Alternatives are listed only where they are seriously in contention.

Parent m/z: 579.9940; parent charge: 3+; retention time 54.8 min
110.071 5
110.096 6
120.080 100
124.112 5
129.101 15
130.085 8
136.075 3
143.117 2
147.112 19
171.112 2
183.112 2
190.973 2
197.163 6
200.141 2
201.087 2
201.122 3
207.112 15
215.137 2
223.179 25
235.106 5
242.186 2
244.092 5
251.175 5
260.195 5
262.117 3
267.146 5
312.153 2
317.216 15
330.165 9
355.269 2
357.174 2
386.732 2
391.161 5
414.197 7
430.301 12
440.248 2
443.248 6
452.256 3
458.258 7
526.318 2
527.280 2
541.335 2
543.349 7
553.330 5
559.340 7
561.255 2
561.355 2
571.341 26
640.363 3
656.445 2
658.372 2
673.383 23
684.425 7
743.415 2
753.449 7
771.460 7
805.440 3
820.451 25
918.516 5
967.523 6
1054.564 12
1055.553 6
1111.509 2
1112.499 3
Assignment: KLSELISFFNEIGIK - firm
Molecular formula: C82H132N18O23; Theoretical neutral mass: 1736.9713 Da; Backbone bonds with an ion: 13 of 14; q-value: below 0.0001; Measured neutral mass: 1736.960 Da
Fragment annotation: imm. F 120.080, b5+ 571.341, y7+ 820.451, y6+ 673.383, y1+ 147.112, y3+ 317.216, internal-SF-CO 207.112, y1-H2O+ 129.101, y9+ 1054.564, y4+ 430.301, internal-LSE 330.165, y1-NH3+ 130.085, a5+ 543.349, b6+ 684.425, b4+ 458.258, b7-H2O+ 753.449, internal-NEIG 414.197, b7+ 771.460, y5+ 559.340, y8+ 967.523, internal-LSEL 443.248, internal-NE 244.092, b5-H2O+ 553.330, y2+ 260.195, b8+ 918.516, internal-FNE 391.161, internal-SF 235.106, internal-FN 262.117, y14++ 805.440, internal-LS 201.122, y5-H2O+ 541.335, internal-LS-H2O 183.112, internal-IG-CO 143.117, internal-LSE-H2O 312.153, internal-IG 171.112, internal-NEI 357.174, b2+ 242.186, b4-H2O+ 440.248

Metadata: Proteins were proteolysed with trypsin. Fragmentation by HCD; spectra measured on Orbitrap Exploris 480.